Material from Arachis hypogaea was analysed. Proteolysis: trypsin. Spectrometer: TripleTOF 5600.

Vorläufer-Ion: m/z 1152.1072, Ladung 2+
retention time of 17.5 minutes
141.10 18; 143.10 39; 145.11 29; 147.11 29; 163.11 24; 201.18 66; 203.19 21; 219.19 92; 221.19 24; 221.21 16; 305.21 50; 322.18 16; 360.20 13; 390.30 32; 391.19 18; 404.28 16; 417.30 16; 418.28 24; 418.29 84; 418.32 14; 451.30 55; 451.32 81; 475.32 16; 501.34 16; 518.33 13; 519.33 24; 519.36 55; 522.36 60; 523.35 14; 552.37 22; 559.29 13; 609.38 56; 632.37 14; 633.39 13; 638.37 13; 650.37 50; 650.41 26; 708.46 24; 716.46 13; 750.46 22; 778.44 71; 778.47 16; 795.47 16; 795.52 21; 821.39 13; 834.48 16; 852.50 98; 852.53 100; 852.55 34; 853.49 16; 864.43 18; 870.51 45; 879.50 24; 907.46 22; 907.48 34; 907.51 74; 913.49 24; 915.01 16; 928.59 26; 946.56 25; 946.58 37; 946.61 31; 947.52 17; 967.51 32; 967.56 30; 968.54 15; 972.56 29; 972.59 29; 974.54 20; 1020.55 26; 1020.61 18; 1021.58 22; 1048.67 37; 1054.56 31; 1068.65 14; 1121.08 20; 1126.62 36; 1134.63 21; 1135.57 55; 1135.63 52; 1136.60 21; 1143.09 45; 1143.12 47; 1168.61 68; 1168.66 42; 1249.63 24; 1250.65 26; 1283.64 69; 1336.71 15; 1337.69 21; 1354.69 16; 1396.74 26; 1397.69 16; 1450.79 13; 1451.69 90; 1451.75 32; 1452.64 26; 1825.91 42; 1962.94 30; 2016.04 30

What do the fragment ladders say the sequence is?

The precursor appears at m/z 1152.1072 with charge 2+; its neutral mass is 2302.200 Da.

y ladder (C-terminus first), start = water + proton (19.018):
y1 451.32: +432.30 = K(+304.21)
y2 522.36: +71.04 = A
y3 609.38: +87.02 = S
y4 708.46: +99.08 = V
y5 795.47: +87.01 = S
y6 852.50: +57.03 = G
y7 967.51: +115.01 = a gap consistent with D
y8 1054.56: +87.05 = S
y9 1168.61: +114.05 = N
y10 1283.64: +115.03 = D
y11 1396.74: +113.10 = L/I
What is left from the last y ion to MH+: 906.47 = a gap, not read here

Start at 1.007 (a proton) and follow the b series from the N-terminus:
b1 418.29: +417.28 = L/I with the terminal +304.21
b3 650.37: +232.08 = a gap consistent with M + T
b4 778.44: +128.07 = Q
b5 907.48: +129.04 = E
b6 1020.55: +113.07 = L/I
b7 1135.57: +115.02 = D
b8 1249.63: +114.06 = N
b10 1451.69: +202.06 = a gap consistent with A + M, or D + S

Reading, N- to C-terminus: [+304.2054]-L<gap 232.08>QELDNS<gap 115.01>GSVSAK[+304.2054] (unresolved stretches are given as masses). L is written for L/I.

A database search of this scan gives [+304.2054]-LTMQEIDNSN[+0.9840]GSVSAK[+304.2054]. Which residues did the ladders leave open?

Gap 232.08 -> TM (232.088)
Gap 115.01 -> N[+0.9840] (115.027)
Total: 2302.194 Da calculated, 2302.200 Da from the precursor.

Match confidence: 0.99
Peak annotations:
305.21,whole tag
390.30,a1
418.29,b1
451.32,y1
501.34,b2-H2O
522.36,y2
609.38,y3
632.37,b3-H2O
650.37,b3
708.46,y4
778.44,b4
778.47,y5-NH3
795.47,y5
834.48,y6-H2O
852.50,y6
907.48,b5
967.51,y7
1020.55,b6
1054.56,y8
1135.57,b7
1143.09,precursor-H2O++
1168.61,y9
1249.63,b8
1283.64,y10
1396.74,y11
1451.69,b10